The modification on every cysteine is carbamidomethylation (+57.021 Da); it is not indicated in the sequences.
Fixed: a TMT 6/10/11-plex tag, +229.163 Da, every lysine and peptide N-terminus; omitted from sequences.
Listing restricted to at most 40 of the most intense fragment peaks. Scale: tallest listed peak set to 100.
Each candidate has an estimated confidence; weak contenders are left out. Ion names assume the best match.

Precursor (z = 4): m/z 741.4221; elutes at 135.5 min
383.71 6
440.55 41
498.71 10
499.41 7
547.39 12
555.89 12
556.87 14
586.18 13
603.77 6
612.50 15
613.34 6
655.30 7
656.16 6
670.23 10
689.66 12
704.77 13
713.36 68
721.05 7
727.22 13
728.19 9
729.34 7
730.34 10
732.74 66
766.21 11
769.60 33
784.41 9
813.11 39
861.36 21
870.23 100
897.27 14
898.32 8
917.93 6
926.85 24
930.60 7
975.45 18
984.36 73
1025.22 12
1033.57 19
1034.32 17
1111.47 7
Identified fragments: y(5)++ 440.55 | y(11)++ 769.60 | y(12)++ 813.11 | y(13)++ 870.23 | y(14)++ 926.85 | y(15)++ 984.36 | y(16)+++ 689.66 | y(17)+++ 727.22 | b(3) 586.18 | b(5) 784.41 | b(8) 1111.47 | b(11)++ 713.36 | y(16)++ or b(17)-H2O++ 1033.57
Suggested sequence: AVWPTLVDINSLDSLTEAYKLR
Certainty: 99%
Modifications: only the fixed ones; Elemental formula: C130[13C]8H222N30[15N]2O39; Calculated monoisotopic mass: 2961.6581 Da; Backbone bonds with an ion: 9 of 21; Cleavage: one end was not made by the enzyme; Stretches of unproven order: A1-W3, P4-T5, L12-E17, A18-R22

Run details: The origin of the sample is Mus musculus. Conditions of this sample: material: liver; strain: Collaborative Cross inbred strains (mixed); mixed: 10 Collaborative Cross mice of both sexes plus pooled reference channel. Proteolytic enzyme: trypsin. MS/MS on Orbitrap Fusion Lumos, fragmentation by CID. MS2 resolution: low (0.5 m/z tolerance).